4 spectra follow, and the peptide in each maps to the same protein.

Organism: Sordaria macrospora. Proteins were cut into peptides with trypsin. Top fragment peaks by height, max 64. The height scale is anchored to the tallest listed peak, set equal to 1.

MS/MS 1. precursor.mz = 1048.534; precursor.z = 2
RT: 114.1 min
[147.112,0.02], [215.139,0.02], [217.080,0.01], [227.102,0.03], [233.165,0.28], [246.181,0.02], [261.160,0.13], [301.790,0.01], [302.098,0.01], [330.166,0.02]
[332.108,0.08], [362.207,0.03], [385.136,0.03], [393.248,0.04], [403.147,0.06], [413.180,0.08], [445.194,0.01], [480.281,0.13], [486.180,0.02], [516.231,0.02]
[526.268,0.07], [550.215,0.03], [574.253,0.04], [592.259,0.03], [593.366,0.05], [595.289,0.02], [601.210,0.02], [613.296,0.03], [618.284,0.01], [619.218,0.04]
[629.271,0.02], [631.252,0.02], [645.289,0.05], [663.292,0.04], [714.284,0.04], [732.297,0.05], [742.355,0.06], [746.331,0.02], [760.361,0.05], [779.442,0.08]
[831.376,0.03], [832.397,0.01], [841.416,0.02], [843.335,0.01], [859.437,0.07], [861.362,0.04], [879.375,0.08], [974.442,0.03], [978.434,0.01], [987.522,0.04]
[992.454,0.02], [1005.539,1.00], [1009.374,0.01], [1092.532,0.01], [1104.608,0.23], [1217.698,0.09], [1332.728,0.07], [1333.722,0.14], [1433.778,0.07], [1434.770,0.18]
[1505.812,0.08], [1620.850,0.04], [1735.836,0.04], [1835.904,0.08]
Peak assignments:
y1 147.11
IT internal 215.14
TD internal 217.08
PE internal 227.10
a2 233.17
y2 246.18
b2 261.16
DDA internal 302.10
ITD internal 330.17
TDD internal 332.11
b3 362.21
y3 393.25
TDDA internal 403.15
PEW internal 413.18
ITDD internal 445.19
y4 480.28
PEWL internal 526.27
b5-H2O 574.25
b5 592.26
y5 593.37
PEWLS internal 613.30
b6-H2O 645.29
b6 663.29
b7-H2O 746.33
PEWLSF internal 760.36
y6 779.44
b8-H2O 861.36
b8 879.38
b9-H2O 974.44
y8-H2O 987.52
b9 992.45
y8 1005.54
y9 1104.61
y10 1217.70
y11 1332.73
y12 1433.78
y16 1835.90
Call: FITDDATDLVPEWLSFVK 0.99

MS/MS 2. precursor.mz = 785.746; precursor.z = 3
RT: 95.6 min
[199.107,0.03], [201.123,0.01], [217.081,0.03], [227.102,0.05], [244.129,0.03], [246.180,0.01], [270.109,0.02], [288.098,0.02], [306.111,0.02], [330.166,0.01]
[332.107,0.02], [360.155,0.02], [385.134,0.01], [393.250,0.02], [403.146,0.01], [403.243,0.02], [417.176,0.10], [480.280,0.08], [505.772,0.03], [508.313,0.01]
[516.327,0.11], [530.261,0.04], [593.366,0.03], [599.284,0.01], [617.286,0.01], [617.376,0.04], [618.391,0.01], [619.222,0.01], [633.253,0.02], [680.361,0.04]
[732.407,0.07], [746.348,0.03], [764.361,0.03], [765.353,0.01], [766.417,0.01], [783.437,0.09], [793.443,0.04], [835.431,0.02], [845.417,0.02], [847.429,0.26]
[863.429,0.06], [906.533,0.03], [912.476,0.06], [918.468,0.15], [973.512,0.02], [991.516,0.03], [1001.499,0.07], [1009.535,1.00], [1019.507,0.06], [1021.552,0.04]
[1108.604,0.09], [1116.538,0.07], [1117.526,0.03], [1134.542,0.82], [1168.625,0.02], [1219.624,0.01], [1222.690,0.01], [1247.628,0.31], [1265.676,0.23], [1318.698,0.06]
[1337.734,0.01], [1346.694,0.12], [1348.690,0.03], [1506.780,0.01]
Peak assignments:
PE-CO internal 199.11
LS internal 201.12
TD internal 217.08
PE internal 227.10
y2 246.18
ITD internal 330.17
TDD internal 332.11
y3 393.25
TDDA internal 403.15
b3 403.24
PEW[Trp->Kynurenin] internal 417.18
y4 480.28
b4 516.33
PEW[Trp->Kynurenin]L internal 530.26
y5 593.37
b5 617.38
b6 732.41
PEW[Trp->Kynurenin]LSF internal 764.36
y6-NH3 766.42
y6 783.44
b7 847.43
y7 912.48
b8 918.47
y8-H2O 991.52
b9-H2O 1001.50
y8 1009.54
b9 1019.51
y9 1108.60
b10-H2O 1116.54
b10-NH3 1117.53
b10 1134.54
a11 1219.62
b11 1247.63
y11-H2O 1318.70
b12 1346.69
Call: RVFITDDATDLVPEW[Trp->Kynurenin]LSFVK 0.90

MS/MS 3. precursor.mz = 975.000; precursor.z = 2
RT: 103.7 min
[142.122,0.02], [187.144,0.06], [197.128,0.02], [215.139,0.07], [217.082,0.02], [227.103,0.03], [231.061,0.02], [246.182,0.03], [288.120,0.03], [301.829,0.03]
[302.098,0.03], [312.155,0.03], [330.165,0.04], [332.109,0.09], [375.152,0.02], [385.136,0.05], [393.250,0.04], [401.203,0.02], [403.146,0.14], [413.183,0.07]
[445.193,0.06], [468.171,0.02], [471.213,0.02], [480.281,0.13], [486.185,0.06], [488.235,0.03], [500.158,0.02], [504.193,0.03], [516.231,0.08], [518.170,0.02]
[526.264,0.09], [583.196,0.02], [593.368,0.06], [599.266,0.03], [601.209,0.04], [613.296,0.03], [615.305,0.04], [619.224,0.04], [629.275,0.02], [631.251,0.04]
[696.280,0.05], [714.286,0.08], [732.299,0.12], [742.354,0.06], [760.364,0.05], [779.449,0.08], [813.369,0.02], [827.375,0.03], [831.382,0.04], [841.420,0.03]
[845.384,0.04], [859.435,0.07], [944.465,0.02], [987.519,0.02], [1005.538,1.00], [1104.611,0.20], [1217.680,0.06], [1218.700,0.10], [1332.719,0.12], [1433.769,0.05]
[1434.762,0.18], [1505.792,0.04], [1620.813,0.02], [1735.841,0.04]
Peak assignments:
a2 187.14
b2-H2O 197.13
b2 215.14
TD internal 217.08
PE internal 227.10
DD internal 231.06
y2 246.18
DAT internal 288.12
DDA internal 302.10
b3-H2O 312.16
b3 330.17
TDD internal 332.11
y3 393.25
ATDL internal 401.20
TDDA internal 403.15
PEW internal 413.18
b4 445.19
y4 480.28
a5 488.24
b5 516.23
PEWL internal 526.26
y5 593.37
b6-H2O 599.27
PEWLS internal 613.30
b7-H2O 714.29
b7 732.30
PEWLSF internal 760.36
y6 779.45
b8-H2O 827.38
b8 845.38
b9 944.47
y8-H2O 987.52
y8 1005.54
y9 1104.61
y10 1217.68
y11 1332.72
y12 1433.77
Call: ITDDATDLVPEWLSFVK 0.99

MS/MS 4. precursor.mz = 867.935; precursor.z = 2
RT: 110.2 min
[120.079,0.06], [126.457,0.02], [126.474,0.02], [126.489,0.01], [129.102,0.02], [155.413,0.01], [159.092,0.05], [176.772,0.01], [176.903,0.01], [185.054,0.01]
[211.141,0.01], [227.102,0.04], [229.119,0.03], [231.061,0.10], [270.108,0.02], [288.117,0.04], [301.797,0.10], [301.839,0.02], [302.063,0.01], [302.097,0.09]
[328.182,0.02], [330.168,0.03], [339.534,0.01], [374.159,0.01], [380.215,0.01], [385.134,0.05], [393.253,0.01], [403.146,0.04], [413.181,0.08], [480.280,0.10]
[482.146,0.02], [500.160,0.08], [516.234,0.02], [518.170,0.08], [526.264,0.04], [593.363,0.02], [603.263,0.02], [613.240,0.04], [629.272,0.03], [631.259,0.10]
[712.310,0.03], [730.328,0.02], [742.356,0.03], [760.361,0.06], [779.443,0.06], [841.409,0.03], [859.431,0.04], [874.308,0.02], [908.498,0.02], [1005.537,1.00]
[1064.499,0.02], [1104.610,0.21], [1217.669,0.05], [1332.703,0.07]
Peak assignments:
imm F 120.08
y1-H2O 129.10
imm W 159.09
PE internal 227.10
DL internal 229.12
b2 231.06
DAT-H2O internal 270.11
DAT internal 288.12
b3 302.10
TDL internal 330.17
b4-H2O 385.13
y3 393.25
b4 403.15
PEW internal 413.18
y4 480.28
b5-H2O 500.16
b5 518.17
PEWL internal 526.26
y5 593.36
a6 603.26
b6-H2O 613.24
b6 631.26
b7-H2O 712.31
b7 730.33
PEWLSF internal 760.36
y6 779.44
p-NH3²⁺ 859.43
y7 908.50
y8 1005.54
y9 1104.61
y10 1217.67
y11 1332.70
Call: DDATDLVPEWLSFVK 0.99

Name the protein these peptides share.
Histidine kinase/HSP90-like ATPase domain-containing protein (SMACR_04445, A0A8S8ZWW4).

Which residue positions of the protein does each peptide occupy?
RVFITDDATDLVPEWLSFVK (346-365), FITDDATDLVPEWLSFVK (348-365), ITDDATDLVPEWLSFVK (349-365), DDATDLVPEWLSFVK (351-365).

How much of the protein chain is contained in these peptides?
3% of the protein: 20 of 708 residues.